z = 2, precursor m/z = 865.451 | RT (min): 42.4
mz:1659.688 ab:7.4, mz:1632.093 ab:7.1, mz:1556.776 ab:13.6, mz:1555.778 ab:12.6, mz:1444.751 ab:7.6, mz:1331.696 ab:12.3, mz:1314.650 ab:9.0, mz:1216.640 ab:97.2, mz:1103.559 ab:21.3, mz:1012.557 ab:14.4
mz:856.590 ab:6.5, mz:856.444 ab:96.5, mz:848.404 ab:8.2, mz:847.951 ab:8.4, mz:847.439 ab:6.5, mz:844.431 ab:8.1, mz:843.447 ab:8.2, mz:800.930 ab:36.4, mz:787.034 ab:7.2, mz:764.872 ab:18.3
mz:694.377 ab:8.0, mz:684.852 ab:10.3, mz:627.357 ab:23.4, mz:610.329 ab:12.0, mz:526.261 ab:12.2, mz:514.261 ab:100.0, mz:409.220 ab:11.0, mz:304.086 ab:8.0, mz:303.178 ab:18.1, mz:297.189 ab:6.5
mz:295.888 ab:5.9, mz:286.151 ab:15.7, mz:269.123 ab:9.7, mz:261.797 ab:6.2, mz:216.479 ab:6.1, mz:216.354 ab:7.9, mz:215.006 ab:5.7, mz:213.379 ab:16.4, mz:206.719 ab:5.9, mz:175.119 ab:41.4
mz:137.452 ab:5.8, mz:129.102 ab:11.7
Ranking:
1. ERIDGFGVTQPNIQR [firm, 99%]
Modifications: none; Formula: C74H120N24O24; Cleavages seen: 8 of 14; Residues whose order the peaks leave open: I3-D4, G5-F6, G7-Q10, P11-N12
Explained peaks:
mz:1659.688 ab:7.4 "?", mz:1632.093 ab:7.1 "?", mz:1556.776 ab:13.6 "b14+ 13C", mz:1555.778 ab:12.6 "b14+", mz:1444.751 ab:7.6 "y13+", mz:1331.696 ab:12.3 "?", mz:1314.650 ab:9.0 "b12+", mz:1216.640 ab:97.2 "y11+", mz:1103.559 ab:21.3 "b10+", mz:1012.557 ab:14.4 "y9+"
mz:856.590 ab:6.5 "?", mz:856.444 ab:96.5 "precursor-H2O++", mz:848.404 ab:8.2 "?", mz:847.951 ab:8.4 "?", mz:847.439 ab:6.5 "?", mz:844.431 ab:8.1 "?", mz:843.447 ab:8.2 "?", mz:800.930 ab:36.4 "y14++", mz:787.034 ab:7.2 "?", mz:764.872 ab:18.3 "?"
mz:694.377 ab:8.0 "?", mz:684.852 ab:10.3 "?", mz:627.357 ab:23.4 "y5+", mz:610.329 ab:12.0 "y5-NH3+", mz:526.261 ab:12.2 "?", mz:514.261 ab:100.0 "b4+", mz:409.220 ab:11.0 "?", mz:304.086 ab:8.0 "?", mz:303.178 ab:18.1 "y2+", mz:297.189 ab:6.5 "?"
mz:295.888 ab:5.9 "?", mz:286.151 ab:15.7 "b2+", mz:269.123 ab:9.7 "b2-NH3+", mz:261.797 ab:6.2 "?", mz:216.479 ab:6.1 "?", mz:216.354 ab:7.9 "?", mz:215.006 ab:5.7 "?", mz:213.379 ab:16.4 "?", mz:206.719 ab:5.9 "?", mz:175.119 ab:41.4 "y1+"
mz:137.452 ab:5.8 "?", mz:129.102 ab:11.7 "?"

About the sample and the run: Sample organism: Maribacter sp. MAR_2009_72. Proteins were subjected to digestion with trypsin. The instrument was Q Exactive HF, and the fragmentation method was HCD.